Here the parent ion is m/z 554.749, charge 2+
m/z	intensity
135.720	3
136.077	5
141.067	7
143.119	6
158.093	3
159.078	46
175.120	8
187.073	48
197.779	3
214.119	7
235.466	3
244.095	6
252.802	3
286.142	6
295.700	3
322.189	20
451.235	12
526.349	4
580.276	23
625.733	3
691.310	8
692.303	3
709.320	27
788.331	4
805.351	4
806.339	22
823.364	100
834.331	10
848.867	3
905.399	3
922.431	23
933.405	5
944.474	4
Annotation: 158.093 y1-NH3, 159.078 a2, 175.120 y1, 187.073 b2, 214.119 internal VN, 244.095 internal NE, 286.142 b3, 322.189 y2, 451.235 y3, 580.276 y4, 691.310 y5-H2O, 709.320 y5, 805.351 y6-H2O, 806.339 y6-NH3, 823.364 y6, 905.399 y7-NH3, 922.431 y7
Likeliest peptide: DAVNEEEFR
P(correct): 99%
Monoisotopic mass: 1107.4833 Da
Matched intensity: 84%
Backbone bonds with an ion: 7 of 8
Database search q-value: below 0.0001
Taxon: Trichoplusia ni
Precursor neutral mass: 1107.483 Da
Order taken from the database: D1-A2

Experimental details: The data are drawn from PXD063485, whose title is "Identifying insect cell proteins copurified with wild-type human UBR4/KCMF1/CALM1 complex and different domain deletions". The specimen is from Trichoplusia ni. Experimental condition: strain: High Five cells; material: purified recombinant human UBR4/KCMF1/CALM1 complex with copurified insect proteins; extract: HisTrap affinity and size-exclusion purification. Digestion was done with trypsin. The mass spectrometer used was Orbitrap Exploris 480, with HCD as the fragmentation method.